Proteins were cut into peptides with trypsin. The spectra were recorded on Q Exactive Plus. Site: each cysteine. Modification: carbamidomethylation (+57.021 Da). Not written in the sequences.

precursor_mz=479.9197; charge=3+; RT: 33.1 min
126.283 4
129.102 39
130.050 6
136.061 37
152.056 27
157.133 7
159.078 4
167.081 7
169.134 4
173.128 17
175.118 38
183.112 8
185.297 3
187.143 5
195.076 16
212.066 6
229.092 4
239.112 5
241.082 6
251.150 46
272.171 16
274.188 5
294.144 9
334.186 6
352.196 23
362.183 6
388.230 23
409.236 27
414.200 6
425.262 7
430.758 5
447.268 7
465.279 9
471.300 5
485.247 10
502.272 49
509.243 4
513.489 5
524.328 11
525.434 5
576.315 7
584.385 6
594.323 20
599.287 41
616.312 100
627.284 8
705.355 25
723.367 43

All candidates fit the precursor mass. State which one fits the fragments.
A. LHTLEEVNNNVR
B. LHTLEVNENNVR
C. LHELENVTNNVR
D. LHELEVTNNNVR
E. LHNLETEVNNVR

A - LHTLEEVNNNVR.

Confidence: 99%
Annotated peaks: y(1) 175.118; internal-NN 229.092; internal-HT 239.112; b(2) 251.150; y(2) 274.188; b(3)-H2O 334.186; b(3) 352.196; b(6)++ 362.183; y(3) 388.230; y(7)-NH3++ 414.200; b(4)-H2O 447.268; b(4) 465.279; y(4)-NH3 485.247; y(4) 502.272; b(5)-H2O 576.315; b(5) 594.323; y(5)-NH3 599.287; y(5) 616.312; b(6)-H2O 705.355; b(6) 723.367